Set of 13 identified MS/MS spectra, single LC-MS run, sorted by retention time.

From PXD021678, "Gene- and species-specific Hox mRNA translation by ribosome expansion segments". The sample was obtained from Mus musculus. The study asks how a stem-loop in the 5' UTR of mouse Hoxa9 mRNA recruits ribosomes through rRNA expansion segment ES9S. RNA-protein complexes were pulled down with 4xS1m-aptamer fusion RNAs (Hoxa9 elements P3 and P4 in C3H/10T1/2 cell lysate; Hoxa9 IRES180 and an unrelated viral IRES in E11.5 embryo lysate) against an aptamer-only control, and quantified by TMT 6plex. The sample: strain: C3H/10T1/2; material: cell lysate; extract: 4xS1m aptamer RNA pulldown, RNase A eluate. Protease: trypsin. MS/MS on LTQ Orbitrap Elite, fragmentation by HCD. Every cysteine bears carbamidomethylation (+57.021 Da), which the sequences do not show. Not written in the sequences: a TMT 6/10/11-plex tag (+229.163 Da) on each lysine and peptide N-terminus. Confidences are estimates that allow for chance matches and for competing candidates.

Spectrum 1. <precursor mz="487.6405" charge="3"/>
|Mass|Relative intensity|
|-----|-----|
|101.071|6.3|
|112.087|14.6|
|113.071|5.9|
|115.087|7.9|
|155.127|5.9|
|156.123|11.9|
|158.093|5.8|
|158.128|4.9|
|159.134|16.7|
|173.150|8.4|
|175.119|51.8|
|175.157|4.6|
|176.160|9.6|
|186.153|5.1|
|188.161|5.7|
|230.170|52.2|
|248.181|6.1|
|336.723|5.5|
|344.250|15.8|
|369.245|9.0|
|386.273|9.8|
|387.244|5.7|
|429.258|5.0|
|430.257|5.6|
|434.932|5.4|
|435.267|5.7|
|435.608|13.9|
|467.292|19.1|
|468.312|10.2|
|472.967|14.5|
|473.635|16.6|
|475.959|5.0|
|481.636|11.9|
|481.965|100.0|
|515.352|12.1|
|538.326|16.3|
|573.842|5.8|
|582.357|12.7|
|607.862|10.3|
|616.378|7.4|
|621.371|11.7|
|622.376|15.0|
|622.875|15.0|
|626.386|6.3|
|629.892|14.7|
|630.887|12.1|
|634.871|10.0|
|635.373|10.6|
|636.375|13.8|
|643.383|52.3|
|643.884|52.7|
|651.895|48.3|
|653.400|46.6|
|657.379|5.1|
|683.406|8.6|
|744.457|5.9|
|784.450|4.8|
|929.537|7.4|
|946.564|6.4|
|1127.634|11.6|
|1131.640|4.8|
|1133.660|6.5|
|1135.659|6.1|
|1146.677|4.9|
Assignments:
ion	m/z
y1 +R	175.119
y7^2	538.326
b1 +R	386.273
b6	929.537
y1-NH3	158.093
y2-NH3	515.352
y4-NH3	744.457
b2-NH3	468.312
b3-NH3	582.357
b4-NH3	683.406
b5-NH3	784.450
precursor-H2O^3	481.636
precursor-NH3^3	481.965
imm(Q)	101.071
imm(R-NH3)	112.087
tag ion	230.170
Interpretation: RVNTTQKR
Estimated confidence: 90%
Lower-ranked matches: none found

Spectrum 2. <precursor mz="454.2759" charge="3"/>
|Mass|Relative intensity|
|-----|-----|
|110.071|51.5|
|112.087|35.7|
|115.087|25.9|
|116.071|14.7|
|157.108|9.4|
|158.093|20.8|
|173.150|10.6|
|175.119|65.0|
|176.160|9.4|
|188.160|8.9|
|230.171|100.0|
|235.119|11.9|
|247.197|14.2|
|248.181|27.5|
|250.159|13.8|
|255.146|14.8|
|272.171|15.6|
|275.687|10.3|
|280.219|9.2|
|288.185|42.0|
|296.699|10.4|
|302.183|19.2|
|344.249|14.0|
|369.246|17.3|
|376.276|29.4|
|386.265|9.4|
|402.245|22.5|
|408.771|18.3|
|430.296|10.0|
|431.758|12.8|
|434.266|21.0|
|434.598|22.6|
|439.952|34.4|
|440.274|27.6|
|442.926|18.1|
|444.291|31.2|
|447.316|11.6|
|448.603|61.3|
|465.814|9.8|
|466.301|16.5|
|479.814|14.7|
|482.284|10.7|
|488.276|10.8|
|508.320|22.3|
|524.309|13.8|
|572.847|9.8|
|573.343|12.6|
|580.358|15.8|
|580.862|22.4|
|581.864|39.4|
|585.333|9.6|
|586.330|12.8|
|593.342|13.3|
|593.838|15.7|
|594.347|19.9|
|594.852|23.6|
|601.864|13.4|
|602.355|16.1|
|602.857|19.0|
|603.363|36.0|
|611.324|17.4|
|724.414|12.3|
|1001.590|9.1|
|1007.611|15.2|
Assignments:
ion	m/z
y1 +R	175.119
y2 +P	272.171
y4^2 +AR	250.159
y8^2	488.276
b1 +R	386.265
b5^2	431.758
y1-H2O	157.108
y1-NH3	158.093
y2-NH3	255.146
y4-NH3	482.284
y5-NH3	611.324
y6-NH3	724.414
b2-NH3	466.301
b3-NH3	603.363
b3-NH3^2	302.183
b8-NH3^2	585.333
precursor-NH3^3	448.603
imm(H)	110.071
imm(R-NH3)	112.087
tag ion	230.171
Interpretation: RPHLEARPR
Estimated confidence: 98%
Lower-ranked matches: none found

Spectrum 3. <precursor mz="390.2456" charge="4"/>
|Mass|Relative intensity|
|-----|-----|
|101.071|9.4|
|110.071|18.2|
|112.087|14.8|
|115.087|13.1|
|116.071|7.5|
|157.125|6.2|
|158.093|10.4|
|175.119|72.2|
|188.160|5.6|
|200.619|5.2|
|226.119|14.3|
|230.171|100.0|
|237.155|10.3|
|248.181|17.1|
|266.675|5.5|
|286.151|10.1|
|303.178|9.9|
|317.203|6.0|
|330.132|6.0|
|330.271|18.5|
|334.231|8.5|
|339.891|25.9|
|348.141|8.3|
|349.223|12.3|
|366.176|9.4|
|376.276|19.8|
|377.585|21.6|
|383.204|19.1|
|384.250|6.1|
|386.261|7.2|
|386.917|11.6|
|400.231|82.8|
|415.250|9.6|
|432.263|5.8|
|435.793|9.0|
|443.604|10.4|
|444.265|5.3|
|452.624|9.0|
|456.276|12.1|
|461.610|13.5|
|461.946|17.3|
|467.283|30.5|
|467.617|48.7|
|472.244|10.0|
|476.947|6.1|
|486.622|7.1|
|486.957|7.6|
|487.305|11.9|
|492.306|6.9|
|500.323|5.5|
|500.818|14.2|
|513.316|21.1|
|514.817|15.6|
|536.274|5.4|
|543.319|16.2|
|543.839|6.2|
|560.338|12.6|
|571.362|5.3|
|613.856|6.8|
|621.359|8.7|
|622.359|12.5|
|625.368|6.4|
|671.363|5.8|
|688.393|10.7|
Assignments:
ion	m/z
y1 +R	175.119
y2 +Q	303.178
y3 +P	400.231
y3^2	200.619
y4 +L	513.316
y5^2 +K	435.793
b1 +S	317.203
b2^2 +R	237.155
b3 +S	560.338
b4 +Q	688.393
b5^3 +K	349.223
b6^3 +L	386.917
y1-NH3	158.093
y2-NH3	286.151
y3-NH3	383.204
b2-NH3	456.276
b4-NH3	671.363
b5-NH3^2	514.817
b6-NH3^2	571.362
imm(Q)	101.071
imm(R-NH3)	112.087
tag ion	230.171
Interpretation: SRSQKLPQR
Estimated confidence: 99%
Lower-ranked matches: none found

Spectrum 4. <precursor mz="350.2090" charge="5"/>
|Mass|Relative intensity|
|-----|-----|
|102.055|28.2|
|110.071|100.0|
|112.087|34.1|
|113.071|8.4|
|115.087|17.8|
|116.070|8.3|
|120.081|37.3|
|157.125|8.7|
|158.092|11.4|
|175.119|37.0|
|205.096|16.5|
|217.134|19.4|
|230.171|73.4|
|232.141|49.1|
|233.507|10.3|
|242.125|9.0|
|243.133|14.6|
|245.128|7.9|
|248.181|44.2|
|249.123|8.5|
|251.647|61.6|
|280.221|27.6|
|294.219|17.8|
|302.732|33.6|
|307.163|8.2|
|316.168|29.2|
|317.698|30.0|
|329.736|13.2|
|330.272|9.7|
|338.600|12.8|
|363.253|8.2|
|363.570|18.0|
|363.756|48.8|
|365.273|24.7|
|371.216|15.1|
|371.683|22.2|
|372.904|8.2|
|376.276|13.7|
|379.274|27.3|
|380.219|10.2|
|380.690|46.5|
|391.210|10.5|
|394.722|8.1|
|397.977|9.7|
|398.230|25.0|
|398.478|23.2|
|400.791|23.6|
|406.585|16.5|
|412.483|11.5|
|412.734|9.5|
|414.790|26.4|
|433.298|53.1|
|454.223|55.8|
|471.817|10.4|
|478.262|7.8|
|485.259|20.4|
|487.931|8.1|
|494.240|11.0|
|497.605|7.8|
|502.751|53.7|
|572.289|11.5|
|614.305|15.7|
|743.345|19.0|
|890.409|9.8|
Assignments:
ion	m/z
y1 +R	175.119
y2 +G	232.141
y4^2 +NR	251.647
y5^2 +E	316.168
y6^2 +E	380.690
y7^2 +F	454.223
y8^2 +P	502.751
b1^2 +K	294.219
b5^3	372.904
y1-NH3	158.092
y3-NH3	371.216
y4-NH3	485.259
y4-NH3^2	243.133
y5-NH3	614.305
y5-H2O^2	307.163
y6-NH3	743.345
y6-H2O^2	371.683
y7-NH3	890.409
y8-NH3^2	494.240
y9-NH3^2	572.289
b2-NH3^2	363.756
internal-PF-CO	217.134
internal-PF	245.128
imm(E)	102.055
imm(R-NH3)	112.087
imm(F)	120.081
tag ion	230.171
Interpretation: KRPFEENRGR
Estimated confidence: 99%
Lower-ranked matches: none found

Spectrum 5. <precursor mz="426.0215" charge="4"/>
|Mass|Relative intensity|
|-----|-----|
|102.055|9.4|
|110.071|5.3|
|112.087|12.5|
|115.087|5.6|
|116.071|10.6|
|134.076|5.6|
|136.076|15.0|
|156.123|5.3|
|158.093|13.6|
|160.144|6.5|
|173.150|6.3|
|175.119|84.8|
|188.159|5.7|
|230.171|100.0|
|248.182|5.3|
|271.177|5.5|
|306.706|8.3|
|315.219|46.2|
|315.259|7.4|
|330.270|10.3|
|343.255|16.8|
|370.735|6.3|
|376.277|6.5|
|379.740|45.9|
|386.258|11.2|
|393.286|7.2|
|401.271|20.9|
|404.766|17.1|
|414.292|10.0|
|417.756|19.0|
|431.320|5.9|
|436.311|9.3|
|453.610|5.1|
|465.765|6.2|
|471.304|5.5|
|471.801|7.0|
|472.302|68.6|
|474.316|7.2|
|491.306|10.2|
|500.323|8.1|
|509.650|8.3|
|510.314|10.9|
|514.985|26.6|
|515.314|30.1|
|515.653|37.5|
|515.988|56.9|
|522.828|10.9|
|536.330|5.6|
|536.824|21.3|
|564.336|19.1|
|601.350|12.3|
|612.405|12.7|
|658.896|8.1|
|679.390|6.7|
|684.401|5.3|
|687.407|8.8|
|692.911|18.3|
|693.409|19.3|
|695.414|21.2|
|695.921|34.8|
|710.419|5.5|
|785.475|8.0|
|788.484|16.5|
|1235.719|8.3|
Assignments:
ion	m/z
y1 +R	175.119
y3^2 +PK	315.219
y4^2 +E	379.740
y6^2 +GD	465.765
y8^3 +AK	453.610
b1 +L	343.255
b2 +A	414.292
b5^2 +KGD	472.302
b6^2 +E	536.824
y1-NH3	158.093
y3-NH3	612.405
y3-NH3^2	306.706
y4-H2O^2	370.735
a1	315.259
internal-AKGD	601.350
imm(E)	102.055
imm(R-NH3)	112.087
tag ion	230.171
Interpretation: LAKGDEPKR
Estimated confidence: 99%
Lower-ranked matches: none found

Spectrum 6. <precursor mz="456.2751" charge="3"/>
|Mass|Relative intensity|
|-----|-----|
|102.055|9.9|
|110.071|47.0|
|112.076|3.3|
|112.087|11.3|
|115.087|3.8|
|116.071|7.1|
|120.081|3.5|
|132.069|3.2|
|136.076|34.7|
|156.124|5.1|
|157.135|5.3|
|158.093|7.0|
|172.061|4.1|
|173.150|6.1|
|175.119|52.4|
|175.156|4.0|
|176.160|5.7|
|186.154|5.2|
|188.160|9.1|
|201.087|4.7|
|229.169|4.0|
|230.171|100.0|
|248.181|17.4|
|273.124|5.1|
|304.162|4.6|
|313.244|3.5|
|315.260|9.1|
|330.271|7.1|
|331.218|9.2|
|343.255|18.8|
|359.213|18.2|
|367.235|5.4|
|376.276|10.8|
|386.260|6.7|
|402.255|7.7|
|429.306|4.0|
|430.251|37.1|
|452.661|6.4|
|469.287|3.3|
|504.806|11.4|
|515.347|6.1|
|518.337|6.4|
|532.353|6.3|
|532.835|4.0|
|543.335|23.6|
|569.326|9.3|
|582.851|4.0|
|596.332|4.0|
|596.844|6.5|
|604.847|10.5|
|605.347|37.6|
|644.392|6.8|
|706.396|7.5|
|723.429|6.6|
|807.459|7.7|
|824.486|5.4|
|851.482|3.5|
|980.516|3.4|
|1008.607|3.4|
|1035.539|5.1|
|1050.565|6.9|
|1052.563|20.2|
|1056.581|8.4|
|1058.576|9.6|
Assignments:
ion	m/z
y1 +R	175.119
y2 +E	304.162
y4 +YK	824.486
y5^2 +I	469.287
y6 +A	1008.607
y6^2	504.806
b1 +E	359.213
b2 +A	430.251
b3 +I	543.335
b4 +Y	706.396
y1-NH3	158.093
y3-NH3	644.392
y4-NH3	807.459
a2	402.255
imm(E)	102.055
imm(R-NH3)	112.087
imm(Y)	136.076
tag ion	230.171
Interpretation: EAIYKER
Estimated confidence: 99%
Lower-ranked matches: none found

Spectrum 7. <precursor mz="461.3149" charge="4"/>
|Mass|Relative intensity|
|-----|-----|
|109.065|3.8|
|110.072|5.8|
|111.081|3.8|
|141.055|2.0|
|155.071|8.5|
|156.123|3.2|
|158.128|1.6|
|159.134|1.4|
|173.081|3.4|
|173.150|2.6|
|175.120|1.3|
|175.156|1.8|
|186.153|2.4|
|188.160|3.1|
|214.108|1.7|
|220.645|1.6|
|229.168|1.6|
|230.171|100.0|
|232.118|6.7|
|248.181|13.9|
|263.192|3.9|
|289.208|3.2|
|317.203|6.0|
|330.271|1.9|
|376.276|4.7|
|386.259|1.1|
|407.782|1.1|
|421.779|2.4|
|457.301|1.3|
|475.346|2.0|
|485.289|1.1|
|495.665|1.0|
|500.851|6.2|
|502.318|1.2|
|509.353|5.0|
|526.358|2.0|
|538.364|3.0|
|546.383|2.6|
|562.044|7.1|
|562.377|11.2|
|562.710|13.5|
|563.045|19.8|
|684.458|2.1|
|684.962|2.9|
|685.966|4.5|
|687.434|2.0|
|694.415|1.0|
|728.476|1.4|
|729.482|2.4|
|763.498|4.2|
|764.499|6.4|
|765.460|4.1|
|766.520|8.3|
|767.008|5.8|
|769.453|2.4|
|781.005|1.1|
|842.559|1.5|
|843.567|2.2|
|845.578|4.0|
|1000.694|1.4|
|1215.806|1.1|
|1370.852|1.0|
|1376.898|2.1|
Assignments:
ion	m/z
y1 +K	376.276
y2 +V	475.346
y3 +A	546.383
y5 +PK	1000.694
y5^2	500.851
y8^3 +PAK	509.353
b1 +S	317.203
b3 +PA	485.289
b4 +K	842.559
b4^2	421.779
b7^2 +PKA	684.458
a1	289.208
a2	386.259
a3	457.301
tag ion	230.171
b7^2+i	684.962
Interpretation: SPAKPKAVK
Estimated confidence: 90%
Lower-ranked matches: none found

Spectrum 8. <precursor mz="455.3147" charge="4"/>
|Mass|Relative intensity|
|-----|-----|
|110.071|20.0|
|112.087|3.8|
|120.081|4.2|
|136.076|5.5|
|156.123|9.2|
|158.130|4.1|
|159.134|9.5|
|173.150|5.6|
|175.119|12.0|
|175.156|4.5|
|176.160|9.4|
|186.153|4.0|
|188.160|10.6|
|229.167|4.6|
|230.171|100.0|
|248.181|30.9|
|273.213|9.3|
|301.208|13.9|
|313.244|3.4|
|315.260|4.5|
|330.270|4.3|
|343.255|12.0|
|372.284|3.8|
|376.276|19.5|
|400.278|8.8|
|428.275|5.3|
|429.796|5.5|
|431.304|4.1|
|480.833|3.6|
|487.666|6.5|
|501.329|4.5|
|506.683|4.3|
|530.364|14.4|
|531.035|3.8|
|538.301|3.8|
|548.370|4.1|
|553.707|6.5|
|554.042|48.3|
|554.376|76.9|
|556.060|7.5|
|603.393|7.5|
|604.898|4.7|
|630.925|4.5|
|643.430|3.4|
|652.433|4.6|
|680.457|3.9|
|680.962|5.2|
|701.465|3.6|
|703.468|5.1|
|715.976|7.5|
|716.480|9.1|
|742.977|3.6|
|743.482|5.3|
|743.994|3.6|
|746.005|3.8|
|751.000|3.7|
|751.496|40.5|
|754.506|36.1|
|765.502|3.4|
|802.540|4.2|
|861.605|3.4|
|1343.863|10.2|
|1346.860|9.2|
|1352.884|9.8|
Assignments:
ion	m/z
y1 +K	376.276
y3 +QK	861.605
y3^2	431.304
y4^2 +V	480.833
y7^3 +VTK	506.683
b1 +A	301.208
b2 +V	400.278
b3 +T	501.329
b4^2 +K	429.796
y6-NH3^2	701.465
y7-NH3^2	751.000
a1	273.213
a2	372.284
tag ion	230.171
Interpretation: AVTKVQKK
Estimated confidence: 90%
Lower-ranked matches: none found

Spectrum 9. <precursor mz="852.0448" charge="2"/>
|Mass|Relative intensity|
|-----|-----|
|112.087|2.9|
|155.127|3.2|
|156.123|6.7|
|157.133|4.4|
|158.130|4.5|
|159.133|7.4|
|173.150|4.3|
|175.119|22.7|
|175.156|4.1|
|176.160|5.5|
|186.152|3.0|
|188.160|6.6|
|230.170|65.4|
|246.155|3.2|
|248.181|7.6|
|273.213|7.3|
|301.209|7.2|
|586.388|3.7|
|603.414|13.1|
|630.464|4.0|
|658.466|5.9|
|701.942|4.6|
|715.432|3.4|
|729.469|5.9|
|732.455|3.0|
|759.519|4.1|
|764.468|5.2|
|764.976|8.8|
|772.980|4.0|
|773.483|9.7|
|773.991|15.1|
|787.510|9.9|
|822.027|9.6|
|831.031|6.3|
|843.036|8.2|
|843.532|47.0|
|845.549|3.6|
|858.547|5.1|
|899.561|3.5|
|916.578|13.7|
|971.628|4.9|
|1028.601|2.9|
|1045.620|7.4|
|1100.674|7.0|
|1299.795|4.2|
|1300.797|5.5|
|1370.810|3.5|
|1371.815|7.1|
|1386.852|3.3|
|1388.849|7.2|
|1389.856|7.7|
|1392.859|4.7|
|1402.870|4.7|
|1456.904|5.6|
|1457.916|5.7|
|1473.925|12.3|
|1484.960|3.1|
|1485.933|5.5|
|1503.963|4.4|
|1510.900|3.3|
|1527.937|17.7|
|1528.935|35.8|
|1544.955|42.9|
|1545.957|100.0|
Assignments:
ion	m/z
y1 +R	175.119
y2 +A	246.155
y3 +K	603.414
y4 +E	732.455
y5 +L	845.549
y6 +A	916.578
y7 +E	1045.620
y8 +K	1402.870
y8^2	701.942
b1 +A	301.209
b2 +K	658.466
b3 +E	787.510
b4 +A	858.547
b5 +L	971.628
b6 +E	1100.674
b7 +K	1457.916
b7^2	729.469
y3-NH3	586.388
y4-NH3	715.432
y6-NH3	899.561
y7-NH3	1028.601
a1	273.213
a2	630.464
a3	759.519
precursor-H2O^2	843.036
precursor-NH3^2	843.532
imm(R-NH3)	112.087
tag ion	230.170
Interpretation: AKEALEKAR
Estimated confidence: 99%
Lower-ranked matches: none found

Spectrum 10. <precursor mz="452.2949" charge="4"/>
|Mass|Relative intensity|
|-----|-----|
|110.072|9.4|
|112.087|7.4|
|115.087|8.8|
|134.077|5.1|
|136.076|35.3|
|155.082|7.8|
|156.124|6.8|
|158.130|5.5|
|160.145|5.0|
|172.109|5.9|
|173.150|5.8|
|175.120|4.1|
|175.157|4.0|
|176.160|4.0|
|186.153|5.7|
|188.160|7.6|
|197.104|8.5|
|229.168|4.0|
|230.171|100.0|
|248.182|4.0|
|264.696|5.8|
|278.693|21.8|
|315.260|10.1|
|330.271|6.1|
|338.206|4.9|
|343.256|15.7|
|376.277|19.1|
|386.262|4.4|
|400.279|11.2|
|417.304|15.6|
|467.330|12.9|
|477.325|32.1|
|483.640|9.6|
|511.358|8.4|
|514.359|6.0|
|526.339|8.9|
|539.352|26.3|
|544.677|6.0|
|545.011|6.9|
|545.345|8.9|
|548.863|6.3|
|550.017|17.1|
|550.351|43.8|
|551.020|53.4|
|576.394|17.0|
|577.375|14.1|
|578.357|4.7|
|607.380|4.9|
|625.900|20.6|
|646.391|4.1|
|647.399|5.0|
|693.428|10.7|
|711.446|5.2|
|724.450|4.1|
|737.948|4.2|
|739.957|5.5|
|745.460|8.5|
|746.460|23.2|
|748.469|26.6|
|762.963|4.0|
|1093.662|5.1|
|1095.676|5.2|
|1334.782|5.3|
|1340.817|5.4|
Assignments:
ion	m/z
y1 +K	376.277
y2 +T	477.325
y3 +V	576.394
y4^2 +K	467.330
y5^2 +Y	548.863
y6^2 +G	577.375
y7^2 +P	625.900
b1 +I	343.256
b2 +G	400.279
b3^2 +R	278.693
b3-NH3	539.352
b5-NH3	693.428
b7-NH3^2	607.380
a1	315.260
internal-GYK	578.357
imm(R-NH3)	112.087
imm(Y)	136.076
tag ion	230.171
Interpretation: IGRPGYKVTK
Estimated confidence: 99%
Lower-ranked matches: none found

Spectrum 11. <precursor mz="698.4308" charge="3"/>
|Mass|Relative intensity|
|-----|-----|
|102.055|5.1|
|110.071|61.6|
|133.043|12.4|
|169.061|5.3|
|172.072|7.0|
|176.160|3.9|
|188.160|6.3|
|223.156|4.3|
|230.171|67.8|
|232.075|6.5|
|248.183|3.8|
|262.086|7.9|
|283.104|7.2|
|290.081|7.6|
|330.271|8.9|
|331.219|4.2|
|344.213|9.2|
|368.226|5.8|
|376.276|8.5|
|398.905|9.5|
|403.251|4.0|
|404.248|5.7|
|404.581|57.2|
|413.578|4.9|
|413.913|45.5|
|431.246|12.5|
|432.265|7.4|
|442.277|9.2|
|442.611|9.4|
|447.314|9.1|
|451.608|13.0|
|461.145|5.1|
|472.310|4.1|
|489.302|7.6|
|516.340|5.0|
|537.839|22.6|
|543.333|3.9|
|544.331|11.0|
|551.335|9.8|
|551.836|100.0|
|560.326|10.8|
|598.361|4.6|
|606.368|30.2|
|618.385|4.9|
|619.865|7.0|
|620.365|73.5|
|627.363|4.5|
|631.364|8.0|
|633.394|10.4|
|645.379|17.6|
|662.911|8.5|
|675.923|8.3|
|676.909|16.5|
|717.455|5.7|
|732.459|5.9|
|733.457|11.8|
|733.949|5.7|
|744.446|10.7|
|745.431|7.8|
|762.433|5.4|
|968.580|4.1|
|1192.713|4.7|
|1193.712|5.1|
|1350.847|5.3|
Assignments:
ion	m/z
y1 +K	376.276
y2 +A	447.314
y3 +W	633.394
y4 +V	732.459
b1 +N	344.213
b2 +S	431.246
b3 +I	544.331
b4 +T	645.379
b5 +V	744.446
y6-NH3^2	618.385
b4-H2O	627.363
a2	403.251
a3	516.340
tag ion	230.171
Interpretation: NSITVPYKVWAK
Estimated confidence: 90%
Lower-ranked matches: none found

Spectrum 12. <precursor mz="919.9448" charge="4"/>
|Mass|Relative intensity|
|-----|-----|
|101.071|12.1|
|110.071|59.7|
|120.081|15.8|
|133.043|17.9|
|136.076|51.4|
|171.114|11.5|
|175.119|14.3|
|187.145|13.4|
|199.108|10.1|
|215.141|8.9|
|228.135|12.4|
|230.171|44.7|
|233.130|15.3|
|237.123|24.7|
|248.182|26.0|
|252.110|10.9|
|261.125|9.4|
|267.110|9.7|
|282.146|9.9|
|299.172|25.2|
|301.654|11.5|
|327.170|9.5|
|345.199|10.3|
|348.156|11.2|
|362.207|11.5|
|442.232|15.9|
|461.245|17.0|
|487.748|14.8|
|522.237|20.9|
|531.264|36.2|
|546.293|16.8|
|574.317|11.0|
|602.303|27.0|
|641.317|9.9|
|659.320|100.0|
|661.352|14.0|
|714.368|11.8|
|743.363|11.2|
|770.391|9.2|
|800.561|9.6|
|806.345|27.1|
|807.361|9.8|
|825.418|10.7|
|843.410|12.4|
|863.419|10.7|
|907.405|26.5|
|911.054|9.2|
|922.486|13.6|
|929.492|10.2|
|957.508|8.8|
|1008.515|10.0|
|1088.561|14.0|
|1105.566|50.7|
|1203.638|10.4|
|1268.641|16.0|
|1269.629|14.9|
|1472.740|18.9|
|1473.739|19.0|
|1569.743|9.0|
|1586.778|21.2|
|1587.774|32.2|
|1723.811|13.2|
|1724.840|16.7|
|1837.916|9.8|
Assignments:
ion	m/z
y1 +R	175.119
y4 +ATN	461.245
y6 +SI	661.352
y9 +SPY	1008.515
y10 +P	1105.566
y11 +Y	1268.641
y13 +GF	1472.740
y14 +N	1586.778
y15 +H	1723.811
b1 +D	345.199
b3 +GE	531.264
b4 +A	602.303
b5 +G	659.320
b6 +M[Oxidation]	806.345
b7 +T	907.405
y14-NH3	1569.743
y23-H2O^2	1269.629
b5-H2O	641.317
b7-CH4SO	843.410
internal-PT-CO	171.114
internal-TL-CO	187.145
internal-PT	199.108
internal-TL	215.141
internal-YP-CO	233.130
internal-HN	252.110
internal-YP	261.125
internal-PSP	282.146
internal-YPS	348.156
internal-PTTAA	442.232
imm(H)	110.071
imm(F)	120.081
imm(Y)	136.076
tag ion	230.171
y13+i	1473.739
y14+i	1587.774
Interpretation: DGEAGM[Oxidation]TLTYDPTTAALHNGFYPSPYSIATNR
Estimated confidence: 90%
Lower-ranked matches: none found

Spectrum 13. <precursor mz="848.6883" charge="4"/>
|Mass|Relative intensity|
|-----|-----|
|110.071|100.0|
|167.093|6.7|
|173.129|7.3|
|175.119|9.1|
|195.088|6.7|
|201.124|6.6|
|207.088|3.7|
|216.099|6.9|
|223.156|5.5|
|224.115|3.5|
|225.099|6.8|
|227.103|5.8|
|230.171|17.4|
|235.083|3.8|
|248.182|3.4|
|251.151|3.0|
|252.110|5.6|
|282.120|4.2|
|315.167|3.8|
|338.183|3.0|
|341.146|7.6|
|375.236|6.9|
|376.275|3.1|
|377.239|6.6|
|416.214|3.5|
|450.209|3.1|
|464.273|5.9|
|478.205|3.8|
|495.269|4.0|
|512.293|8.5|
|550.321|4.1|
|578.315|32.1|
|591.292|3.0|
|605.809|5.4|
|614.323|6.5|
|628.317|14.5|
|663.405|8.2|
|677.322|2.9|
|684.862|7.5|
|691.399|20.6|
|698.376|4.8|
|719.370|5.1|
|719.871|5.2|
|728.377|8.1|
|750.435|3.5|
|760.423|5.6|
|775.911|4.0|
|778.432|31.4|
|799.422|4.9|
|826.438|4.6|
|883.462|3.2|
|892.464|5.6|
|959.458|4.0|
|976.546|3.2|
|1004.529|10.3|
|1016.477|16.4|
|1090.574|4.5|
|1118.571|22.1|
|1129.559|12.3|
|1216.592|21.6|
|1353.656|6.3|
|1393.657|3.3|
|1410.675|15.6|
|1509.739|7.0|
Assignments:
ion	m/z
y1 +R	175.119
y3 +SL	375.236
y4 +H	512.293
y5 +W	698.376
y6 +T	799.422
y7 +C	959.458
y8 +G	1016.477
y9 +L	1129.559
y10 +S	1216.592
y11 +H	1353.656
y12 +G	1410.675
y13 +V	1509.739
b1 +F	377.239
b2 +S	464.273
b3 +N	578.315
b4 +I	691.399
b5 +S	778.432
b7 +PE	1004.529
b8 +N	1118.571
b9^2 +H	628.317
b10^2 +I	684.862
b11^2 +S	728.377
b14^2 +LTN	892.464
y4-NH3	495.269
y12-NH3	1393.657
b5-H2O	760.423
b11-H2O^2	719.370
b11-NH3^2	719.871
b12-H2O^2	775.911
b13-H2O^2	826.438
b14-H2O^2	883.462
a3	550.321
a4	663.405
a5	750.435
a8	1090.574
internal-GH-CO	167.093
internal-IS-CO	173.129
internal-GH	195.088
internal-IS	201.124
internal-HS-H2O	207.088
internal-TN	216.099
internal-HI-CO	223.156
internal-NH-CO	224.115
internal-HS	225.099
internal-PE	227.103
internal-HI	251.151
internal-NH	252.110
internal-GHS	282.120
internal-SNI	315.167
internal-HIS	338.183
internal-PEN	341.146
internal-SLTN	416.214
internal-PENH	478.205
internal-PENHI	591.292
imm(H)	110.071
tag ion	230.171
Interpretation: FSNISPENHISLTNVVGHSLGCTWHSLR
Estimated confidence: 99%
Lower-ranked matches: none found